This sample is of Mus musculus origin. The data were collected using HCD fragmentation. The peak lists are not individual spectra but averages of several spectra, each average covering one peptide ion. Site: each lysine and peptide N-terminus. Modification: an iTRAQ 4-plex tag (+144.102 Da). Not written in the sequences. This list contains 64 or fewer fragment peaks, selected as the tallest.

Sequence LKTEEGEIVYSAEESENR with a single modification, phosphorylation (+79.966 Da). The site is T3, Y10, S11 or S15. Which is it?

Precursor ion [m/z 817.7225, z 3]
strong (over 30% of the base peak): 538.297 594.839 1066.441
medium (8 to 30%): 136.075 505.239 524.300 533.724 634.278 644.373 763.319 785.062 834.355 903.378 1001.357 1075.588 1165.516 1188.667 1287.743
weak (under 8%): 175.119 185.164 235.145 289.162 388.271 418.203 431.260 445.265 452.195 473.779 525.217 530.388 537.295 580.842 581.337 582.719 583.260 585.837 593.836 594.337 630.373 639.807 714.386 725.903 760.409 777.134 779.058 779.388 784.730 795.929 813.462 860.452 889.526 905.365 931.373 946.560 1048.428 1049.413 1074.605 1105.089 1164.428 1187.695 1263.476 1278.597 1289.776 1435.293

Localized to S11: LKTEEGEIVYS(+79.97)AEESENR. The ions b10++ at 725.903 and y8 at 1001.357 fit S11 and not Y10. There is a fit between y5 at 634.278, y6 at 763.319 and y7 at 834.355 and S11, and none between y5 at 634.278, y6 at 763.319 and y7 at 834.355 and S15. There is a fit between b7++ at 538.297, b8++ at 594.839 and b7 at 1075.588 and S11, and none between b7++ at 538.297, b8++ at 594.839 and b7 at 1075.588 and T3.

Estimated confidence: 0.99
Assigned peaks: 136.075 -> immonium Y | 175.119 -> y1 | 289.162 -> y2 | 418.203 -> y3 | 445.265 -> b5++ | 452.195 -> y8-H3PO4++ | 473.779 -> b6++ | 505.239 -> y4 | 530.388 -> b2 | 533.724 -> y9-H3PO4++ | 538.297 -> b7++ | 582.719 -> y9++ | 583.260 -> y10-H3PO4++ | 585.837 -> b8-H2O++ | 594.839 -> b8++ | 634.278 -> y5 | 639.807 -> y11-H3PO4++ | 644.373 -> b9++ | 725.903 -> b10++ | 760.409 -> b11-H3PO4++ | 763.319 -> y6 | 785.062 -> parent-H3PO4+++ | 795.929 -> b12-H3PO4++ | 834.355 -> y7 | 860.452 -> b13-H3PO4++ | 889.526 -> b5 | 903.378 -> y8-H3PO4 | 1001.357 -> y8 | 1066.441 -> y9-H3PO4 | 1075.588 -> b7 | 1164.428 -> y9 | 1165.516 -> y10-H3PO4 | 1188.667 -> b8 | 1263.476 -> y10 | 1278.597 -> y11-H3PO4 | 1287.743 -> b9